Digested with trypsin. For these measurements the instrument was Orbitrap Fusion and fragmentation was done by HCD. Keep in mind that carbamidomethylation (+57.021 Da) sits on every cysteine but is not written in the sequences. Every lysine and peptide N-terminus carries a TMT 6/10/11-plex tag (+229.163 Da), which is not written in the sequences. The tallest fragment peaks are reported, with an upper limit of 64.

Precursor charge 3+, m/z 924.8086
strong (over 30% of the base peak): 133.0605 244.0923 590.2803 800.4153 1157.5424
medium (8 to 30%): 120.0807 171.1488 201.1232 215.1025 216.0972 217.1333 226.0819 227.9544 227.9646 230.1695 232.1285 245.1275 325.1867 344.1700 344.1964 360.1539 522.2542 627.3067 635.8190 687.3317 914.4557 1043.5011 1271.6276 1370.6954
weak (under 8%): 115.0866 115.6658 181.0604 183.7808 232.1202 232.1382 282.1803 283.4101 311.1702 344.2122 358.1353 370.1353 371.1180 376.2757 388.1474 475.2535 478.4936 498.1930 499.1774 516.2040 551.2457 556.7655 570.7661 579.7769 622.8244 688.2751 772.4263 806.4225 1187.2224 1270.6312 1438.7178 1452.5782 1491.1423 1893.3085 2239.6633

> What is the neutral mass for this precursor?
The neutral mass is 2771.404 Da, from (m/z − 1.00728) × 3.

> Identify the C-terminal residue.
Residue: asparagine (N).

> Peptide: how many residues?
Residue count: 23.

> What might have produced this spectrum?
{"NMDPLNENIVSLLQGSQDPFVVN": "99%"}

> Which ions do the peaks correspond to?
120.0807 [immonium F], 133.0605 [y1], 201.1232 [int(SL)], 215.1025 [y2-NH3], 216.0972 [int(SQ)], 217.1333 [int(PF-CO)], 226.0819 [int(NE-H2O)], 230.1695 [intact tag], 232.1285 [y2], 244.0923 [int(NE)], 245.1275 [int(PF)], 325.1867 [int(PLN)], 344.1964 [int(PFV)], 344.2122 [b1], 358.1353 [int(NEN)], 360.1539 [int(DPF)], 388.1474 [int(GSQD)], 475.2535 [b2], 590.2803 [b3], 687.3317 [b4], 800.4153 [b5], 914.4557 [b6], 1043.5011 [b7], 1157.5424 [b8], 1270.6312 [b9], 1438.7178 [b11-H2O]

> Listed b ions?
b1, b2, b3, b4, b5, b6, b7, b8 and b9.

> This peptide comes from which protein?
Myosin heavy chain, non-muscle (zip, Q99323), residues 683 to 705 (not unique: other genes encoding it, 2).